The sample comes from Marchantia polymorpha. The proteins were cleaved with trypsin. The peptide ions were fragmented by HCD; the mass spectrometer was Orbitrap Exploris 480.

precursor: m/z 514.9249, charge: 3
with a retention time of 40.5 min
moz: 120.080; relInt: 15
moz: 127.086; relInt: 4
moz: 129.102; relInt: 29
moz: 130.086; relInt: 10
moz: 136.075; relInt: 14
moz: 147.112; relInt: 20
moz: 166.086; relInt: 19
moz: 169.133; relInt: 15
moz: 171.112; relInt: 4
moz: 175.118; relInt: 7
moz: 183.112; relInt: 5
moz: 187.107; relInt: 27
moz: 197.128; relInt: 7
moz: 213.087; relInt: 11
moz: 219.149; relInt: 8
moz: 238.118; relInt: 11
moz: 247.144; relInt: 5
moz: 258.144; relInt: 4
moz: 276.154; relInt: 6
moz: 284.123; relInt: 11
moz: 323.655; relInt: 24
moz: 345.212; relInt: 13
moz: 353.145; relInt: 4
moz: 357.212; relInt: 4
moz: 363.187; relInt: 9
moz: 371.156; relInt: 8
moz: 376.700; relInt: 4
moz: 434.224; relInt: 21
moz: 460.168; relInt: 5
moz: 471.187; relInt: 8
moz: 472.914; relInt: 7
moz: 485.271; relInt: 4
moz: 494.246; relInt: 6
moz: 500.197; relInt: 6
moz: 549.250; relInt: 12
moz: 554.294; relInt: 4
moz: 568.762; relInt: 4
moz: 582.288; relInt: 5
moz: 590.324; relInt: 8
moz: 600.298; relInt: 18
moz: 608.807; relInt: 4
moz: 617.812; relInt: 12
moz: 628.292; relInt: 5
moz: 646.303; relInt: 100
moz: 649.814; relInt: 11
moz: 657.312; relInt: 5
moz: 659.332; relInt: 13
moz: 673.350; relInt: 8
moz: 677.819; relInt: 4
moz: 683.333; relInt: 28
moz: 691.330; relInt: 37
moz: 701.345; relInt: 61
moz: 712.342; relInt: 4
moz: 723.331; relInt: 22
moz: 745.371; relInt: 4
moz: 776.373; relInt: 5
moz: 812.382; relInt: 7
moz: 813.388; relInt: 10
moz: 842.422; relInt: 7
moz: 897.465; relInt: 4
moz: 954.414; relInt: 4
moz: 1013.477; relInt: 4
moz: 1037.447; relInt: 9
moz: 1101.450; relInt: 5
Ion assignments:
| m/z | ion |
|---|---|
| 147.11 | y1 +K |
| 276.15 | y2 +E |
| 363.19 | y3 +S |
| 434.22 | y4 +A |
| 549.25 | y5 +D |
| 646.30 | y6 +P |
| 323.66 | y6²⁺ |
| 745.37 | y7 +V |
| 842.42 | y8 +P |
| 357.21 | b3 +KLD |
| 485.27 | b5 +AG |
| 600.30 | b6 +D |
| 701.35 | b7 +T |
| 897.47 | b9 +PV |
| 129.10 | y1-H2O |
| 130.09 | y1-NH3 |
| 258.14 | y2-H2O |
| 628.29 | y6-H2O |
| 582.29 | b6-H2O |
| 683.33 | b7-H2O |
| 673.35 | a7 |
| 169.13 | int. PV-CO |
| 197.13 | int. PV |
| 213.09 | int. PD |
| 284.12 | int. PDA |
| 371.16 | int. GDTP |
| 500.20 | int. PDASE |
Top hit: KLDAGDTPVPDASEK
Est. probability: 99%
Backbone bonds with an ion: 11 of 14; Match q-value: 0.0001; Residues the ladder does not order: K1-D3, A4-G5